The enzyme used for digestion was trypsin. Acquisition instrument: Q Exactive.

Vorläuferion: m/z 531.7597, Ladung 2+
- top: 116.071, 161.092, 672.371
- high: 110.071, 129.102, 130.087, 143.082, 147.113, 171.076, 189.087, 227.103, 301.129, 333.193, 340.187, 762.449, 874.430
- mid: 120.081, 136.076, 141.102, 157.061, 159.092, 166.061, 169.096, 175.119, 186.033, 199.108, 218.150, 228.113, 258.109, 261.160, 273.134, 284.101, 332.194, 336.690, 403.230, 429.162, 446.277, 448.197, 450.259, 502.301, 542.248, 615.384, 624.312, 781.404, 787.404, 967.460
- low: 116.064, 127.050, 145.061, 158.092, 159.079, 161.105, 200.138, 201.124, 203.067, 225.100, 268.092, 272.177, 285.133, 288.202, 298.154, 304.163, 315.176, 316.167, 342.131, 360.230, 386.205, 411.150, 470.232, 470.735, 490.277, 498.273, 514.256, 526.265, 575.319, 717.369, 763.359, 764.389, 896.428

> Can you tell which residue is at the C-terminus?
Lysine, i.e. K.

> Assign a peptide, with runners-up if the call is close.
- STSDPEIWK (prob. 0.99)

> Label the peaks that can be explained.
{"y_1": 147.113, "y_2": 333.193, "y_3": 446.277, "y_4": 575.319, "y_5": 672.371, "y_5²⁺": 336.690, "y_6": 787.404, "y_7": 874.430, "b_2": 189.087, "y_1-H2O": 129.102, "y_1-NH3": 130.087, "y_2-NH3": 316.167, "b_2-H2O": 171.076, "b_3-H2O": 258.109, "a_2": 161.092, "internal-PEI": 340.187, "internal-DPE": 342.131, "internal-SDPE": 429.162, "internal-PEIW": 526.265, "W immonium": 159.092}

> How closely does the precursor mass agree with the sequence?
theoretical_mz=531.7587; error=+1.8 ppm.

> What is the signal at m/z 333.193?
m/z 333.193 is assigned as y_2, that is, the last 2 residues (WK), charge 1+.

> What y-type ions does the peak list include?
y1, y2, y3, y4, y5, y6 and y7.